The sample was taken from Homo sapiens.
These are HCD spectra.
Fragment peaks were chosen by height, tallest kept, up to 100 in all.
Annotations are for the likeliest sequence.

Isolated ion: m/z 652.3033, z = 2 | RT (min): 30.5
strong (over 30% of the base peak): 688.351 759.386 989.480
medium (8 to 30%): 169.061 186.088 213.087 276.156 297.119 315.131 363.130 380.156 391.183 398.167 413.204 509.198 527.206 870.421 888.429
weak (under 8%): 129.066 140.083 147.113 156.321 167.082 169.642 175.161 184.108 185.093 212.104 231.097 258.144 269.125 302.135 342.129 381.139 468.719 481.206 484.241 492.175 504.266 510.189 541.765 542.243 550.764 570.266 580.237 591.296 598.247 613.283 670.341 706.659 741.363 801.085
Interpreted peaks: y1 at 147.113, y2 at 276.156, y3 at 391.183, y4 at 504.266, y5 at 591.296, y6 at 688.351, y7 at 759.386, y8 at 888.429, y9 at 989.480, b3 at 315.131, y2-H2O at 258.144, y6-H2O at 670.341, y8-H2O at 870.421, y10-NH3^2 at 550.764, b2-H2O at 169.061, b3-H2O at 297.119, b4-H2O at 398.167, b5-H2O at 527.206, b6-H2O at 598.247, PS-H2O internal at 167.082, PS internal at 185.093, GQ internal at 186.088, TE-H2O internal at 213.087, TE internal at 231.097, TEA internal at 302.135, PSID internal at 413.204, PSIDE internal at 542.243
Candidates:
- EGQTEAPSIDEK | 0.99
Modifications: none; Formula: C53H86N14O24; Monoisotopic mass: 1302.5939 Da; Explained intensity: 79%; Bonds covered: 9 of 11; From protein: Ubiquitin carboxyl-terminal hydrolase isozyme L3 (UCHL3, P15374); Position in protein: 154-165; Protein's organism: Homo sapiens; Observed mass: 1302.592 Da; Stretches of unproven order: E1-Q3